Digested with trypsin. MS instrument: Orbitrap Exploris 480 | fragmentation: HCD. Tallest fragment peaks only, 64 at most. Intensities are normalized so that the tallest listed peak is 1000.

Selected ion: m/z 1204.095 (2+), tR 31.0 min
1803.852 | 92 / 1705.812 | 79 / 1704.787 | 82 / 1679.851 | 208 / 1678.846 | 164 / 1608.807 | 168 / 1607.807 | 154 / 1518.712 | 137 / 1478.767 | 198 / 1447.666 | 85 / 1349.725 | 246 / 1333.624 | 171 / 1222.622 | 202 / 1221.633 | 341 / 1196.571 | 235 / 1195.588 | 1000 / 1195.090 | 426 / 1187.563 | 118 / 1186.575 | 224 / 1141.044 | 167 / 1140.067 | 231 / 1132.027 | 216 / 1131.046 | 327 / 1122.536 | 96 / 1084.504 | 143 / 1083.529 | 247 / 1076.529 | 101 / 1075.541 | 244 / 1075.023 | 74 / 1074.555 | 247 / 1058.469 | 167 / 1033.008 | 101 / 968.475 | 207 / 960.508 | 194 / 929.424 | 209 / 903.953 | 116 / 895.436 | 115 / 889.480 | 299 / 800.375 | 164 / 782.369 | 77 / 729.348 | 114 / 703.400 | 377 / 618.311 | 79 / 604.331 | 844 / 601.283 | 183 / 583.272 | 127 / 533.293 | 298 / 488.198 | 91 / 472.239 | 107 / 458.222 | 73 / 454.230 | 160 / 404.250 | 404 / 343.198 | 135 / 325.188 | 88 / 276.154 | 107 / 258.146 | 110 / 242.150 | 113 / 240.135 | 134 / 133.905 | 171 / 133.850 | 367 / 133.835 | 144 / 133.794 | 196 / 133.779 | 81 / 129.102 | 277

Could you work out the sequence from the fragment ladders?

The precursor ion at m/z 1204.095 carries charge 2+, so its neutral mass is 2406.175 Da.

Starting from water plus a proton (19.018), the y series reads from the C-terminus:
y2 276.154: +257.136 = a gap that fits A + W, or E + K, or R + T (order open)
y3 404.250: +128.096 = K
y4 533.293: +129.043 = E
y5 604.331: +71.038 = A
y6 703.400: +99.069 = V
y7 889.480: +186.080 = W
y8 960.508: +71.028 = A
y9 1074.555: +114.047 = N
y10 1221.633: +147.078 = F
y11 1349.725: +128.092 = K
y12 1478.767: +129.042 = E
y13 1607.807: +129.040 = E
y14 1678.846: +71.039 = A
The gap from the last y ion to the whole peptide (MH+) is 728.34, which corresponds to a gap that this step does not resolve

b ions: N-terminus first, starting mass one proton (1.007):
b 242.150: +241.143 = a gap that fits L/I + Q (order open)
b 343.198: +101.048 = T
b 472.239: +129.041 = E
b 601.283: +129.044 = E
b 729.348: +128.065 = Q
b 800.375: +71.027 = A
b 929.424: +129.049 = E
b 1058.469: +129.045 = E
b 1186.575: +128.106 = K
b 1333.624: +147.049 = F
b 1447.666: +114.042 = N
b 1518.712: +71.046 = A
b 1704.787: +186.075 = W
b 1803.852: +99.065 = V

Reading, N- to C-terminus: <241.143>TEEQAEEKFNAWVAEK<257.136> (unresolved stretches are given as masses).

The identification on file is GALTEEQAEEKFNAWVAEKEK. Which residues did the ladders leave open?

Gap 241.143 -> GAL (241.143)
Gap 257.136 -> EK (257.138)
Whole peptide: calculated 2406.170 Da, measured 2406.175.

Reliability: 0.99
Fragment matches: y2 +EK (276.154), y3 +K (404.250), y4 +E (533.293), y5 +A (604.331), y6 +V (703.400), y7 +W (889.480), y8 +A (960.508), y9 +N (1074.555), y10 +F (1221.633), y11 +K (1349.725), y12 +E (1478.767), y13 +E (1607.807), y14 +A (1678.846), y15 2+ +Q (903.953), y16 2+ +E (968.475), y17 2+ +E (1033.008), y18 2+ +T (1083.529), y19 2+ +L (1140.067), b3 +GAL (242.150), b4 +T (343.198), b5 +E (472.239), b6 +E (601.283), b7 +Q (729.348), b8 +A (800.375), b9 +E (929.424), b10 +E (1058.469), b11 +K (1186.575), b12 +F (1333.624), b13 +N (1447.666), b14 +A (1518.712), b15 +W (1704.787), b16 +V (1803.852), b20 2+ (1131.046), y1-H2O (129.102), y2-H2O (258.146), y15-NH3 2+ (895.436), y18-NH3 2+ (1075.023), b4-H2O (325.188), b5-H2O (454.230), b6-H2O (583.272), b8-H2O (782.369), b20-NH3 2+ (1122.536), parent-H2O 2+ (1195.090), parent-NH3 2+ (1195.588), AEEK internal (458.222), TEEQ internal (488.198), y13 isotope (1608.807), y14 isotope (1679.851)